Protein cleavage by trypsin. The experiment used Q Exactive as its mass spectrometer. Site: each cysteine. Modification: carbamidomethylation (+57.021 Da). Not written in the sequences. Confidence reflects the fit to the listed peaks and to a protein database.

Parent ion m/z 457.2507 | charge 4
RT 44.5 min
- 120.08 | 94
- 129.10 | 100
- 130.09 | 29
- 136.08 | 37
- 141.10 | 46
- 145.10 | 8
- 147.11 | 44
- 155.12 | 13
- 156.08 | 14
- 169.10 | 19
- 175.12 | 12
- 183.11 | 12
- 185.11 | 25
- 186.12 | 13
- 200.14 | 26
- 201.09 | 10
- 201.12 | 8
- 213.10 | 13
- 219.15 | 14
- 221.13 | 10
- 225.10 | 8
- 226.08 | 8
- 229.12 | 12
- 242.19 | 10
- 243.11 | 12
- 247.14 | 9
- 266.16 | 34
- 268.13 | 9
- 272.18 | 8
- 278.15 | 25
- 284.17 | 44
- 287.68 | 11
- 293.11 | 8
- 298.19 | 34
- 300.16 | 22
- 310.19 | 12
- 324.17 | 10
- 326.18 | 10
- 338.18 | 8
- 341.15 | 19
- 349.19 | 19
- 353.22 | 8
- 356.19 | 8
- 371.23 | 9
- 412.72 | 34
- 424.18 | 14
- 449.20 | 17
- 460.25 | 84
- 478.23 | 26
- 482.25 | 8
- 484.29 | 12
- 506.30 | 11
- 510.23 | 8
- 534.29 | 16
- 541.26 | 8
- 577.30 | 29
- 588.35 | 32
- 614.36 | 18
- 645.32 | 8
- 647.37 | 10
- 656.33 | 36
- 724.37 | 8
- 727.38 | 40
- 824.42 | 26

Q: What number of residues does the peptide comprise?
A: The peptide is 16 residues long.

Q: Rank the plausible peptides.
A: LKEYIQNLPAGDTVHK (prob. 0.99)

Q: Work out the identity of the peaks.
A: 129.10 is y1-H2O, 130.09 is y1-NH3, 136.08 is immonium Y, 147.11 is y1, 242.19 is b2, 266.16 is y2-H2O, 284.17 is y2, 338.18 is int TVH, 341.15 is int PAGD, 353.22 is b3-H2O, 356.19 is int IQN, 371.23 is b3, 412.72 is y8^2+, 460.25 is y9-H2O^2+, 484.29 is y4, 506.30 is a4, 534.29 is b4, 541.26 is int PAGDTV, 647.37 is b5, 656.33 is y6, 727.38 is y7, 824.42 is y8

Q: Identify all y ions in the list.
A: y1, y2, y4, y6, y7 and y8.

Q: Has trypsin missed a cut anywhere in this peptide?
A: 1 missed, following K2.

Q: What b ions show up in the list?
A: b2, b3, b4 and b5.